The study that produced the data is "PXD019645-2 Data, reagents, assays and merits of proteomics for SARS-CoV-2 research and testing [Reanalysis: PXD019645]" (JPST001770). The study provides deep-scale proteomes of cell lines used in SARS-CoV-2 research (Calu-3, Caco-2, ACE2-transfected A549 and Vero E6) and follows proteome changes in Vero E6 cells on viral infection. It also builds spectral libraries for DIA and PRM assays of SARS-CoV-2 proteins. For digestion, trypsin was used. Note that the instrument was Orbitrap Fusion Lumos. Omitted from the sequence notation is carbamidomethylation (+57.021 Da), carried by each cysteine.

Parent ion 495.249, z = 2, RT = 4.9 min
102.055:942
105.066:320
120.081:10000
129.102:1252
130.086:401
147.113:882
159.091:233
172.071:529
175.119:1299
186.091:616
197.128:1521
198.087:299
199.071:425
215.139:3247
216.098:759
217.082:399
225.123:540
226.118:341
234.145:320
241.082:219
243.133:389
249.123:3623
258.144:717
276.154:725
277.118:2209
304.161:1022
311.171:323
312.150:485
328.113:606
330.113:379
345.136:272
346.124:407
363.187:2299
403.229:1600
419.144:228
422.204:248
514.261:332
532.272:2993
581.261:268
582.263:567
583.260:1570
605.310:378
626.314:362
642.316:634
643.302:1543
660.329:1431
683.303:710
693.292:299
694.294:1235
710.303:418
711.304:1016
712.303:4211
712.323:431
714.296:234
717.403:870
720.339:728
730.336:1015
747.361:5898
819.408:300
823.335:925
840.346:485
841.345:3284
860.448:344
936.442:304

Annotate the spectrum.
- 747.361: y(6)
- 215.139: a(2)
- 532.272: y(4)
- 403.229: y(3)
- 643.302: y(5)-17
- 660.329: y(5)
- 175.119: y(1)
- 304.161: y(2)
- 730.336: y(6)-17
- 102.055: a(1)
- 642.316: y(5)-18
- 225.123: b(2)-18
- 243.133: b(2)
- 860.448: y(7)
- 514.261: y(4)-18

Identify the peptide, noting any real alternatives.
ELSQEVER
Est. probability: 0.99

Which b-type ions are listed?
b2.

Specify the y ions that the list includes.
y1, y2, y3, y4, y5, y6 and y7.

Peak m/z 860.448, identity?
The peak at m/z 860.448 belongs to y(7), i.e. the last 7 residues (LSQEVER), charge 1+.